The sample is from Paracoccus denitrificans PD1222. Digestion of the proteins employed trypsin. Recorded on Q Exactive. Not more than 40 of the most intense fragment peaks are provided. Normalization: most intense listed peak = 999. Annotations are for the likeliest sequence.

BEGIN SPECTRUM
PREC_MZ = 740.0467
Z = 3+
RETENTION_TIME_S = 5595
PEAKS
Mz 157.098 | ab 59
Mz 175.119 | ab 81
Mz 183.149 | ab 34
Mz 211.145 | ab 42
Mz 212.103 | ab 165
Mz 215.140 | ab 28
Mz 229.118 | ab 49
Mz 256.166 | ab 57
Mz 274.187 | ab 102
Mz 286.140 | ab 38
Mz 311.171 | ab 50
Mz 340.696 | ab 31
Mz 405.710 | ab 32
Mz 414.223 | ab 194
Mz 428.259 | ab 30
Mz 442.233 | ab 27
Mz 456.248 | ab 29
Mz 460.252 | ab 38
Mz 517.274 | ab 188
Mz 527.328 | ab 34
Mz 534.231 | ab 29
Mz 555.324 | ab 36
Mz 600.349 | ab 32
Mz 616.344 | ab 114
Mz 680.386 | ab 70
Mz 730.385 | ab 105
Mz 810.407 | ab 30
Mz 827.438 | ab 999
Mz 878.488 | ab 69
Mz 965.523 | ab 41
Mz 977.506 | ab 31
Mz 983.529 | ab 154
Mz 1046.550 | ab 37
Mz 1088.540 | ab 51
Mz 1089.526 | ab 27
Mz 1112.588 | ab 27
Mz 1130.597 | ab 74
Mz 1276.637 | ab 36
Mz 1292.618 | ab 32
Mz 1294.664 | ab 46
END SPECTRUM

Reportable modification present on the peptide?
No.

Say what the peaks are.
{"175.119": "y1 +R", "274.187": "y2 +V", "460.252": "y4 +GE", "517.274": "y5 +G", "616.344": "y6 +V", "730.385": "y7 +N", "827.438": "y8 +P", "414.223": "y8^2", "983.529": "y10 +GV", "1130.597": "y11 +F", "157.098": "b2 +GV", "256.166": "b3 +V", "442.233": "b5 +EG", "1088.540": "b12", "1292.618": "b14 +FG", "810.407": "y8-NH3", "405.710": "y8-NH3^2", "965.523": "y10-H2O", "1112.588": "y11-H2O", "212.103": "PN internal", "229.118": "VE internal", "286.140": "VEG internal", "311.171": "VPN internal"}

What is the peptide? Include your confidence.
1. GVVEGIGAYGNAFGVPNVGGEVR [99%]

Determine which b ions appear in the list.
b2, b3, b5, b12 and b14.

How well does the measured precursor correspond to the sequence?
The m/z should be 740.0466 in theory, so the error is +0.2 ppm.

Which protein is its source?
Phosphoribosylformylglycinamidine synthase subunit PurL (purL, A1B943), residues 146 to 168.

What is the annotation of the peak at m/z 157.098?
m/z 157.098 is b2: the first 2 residues (GV), charge 1+.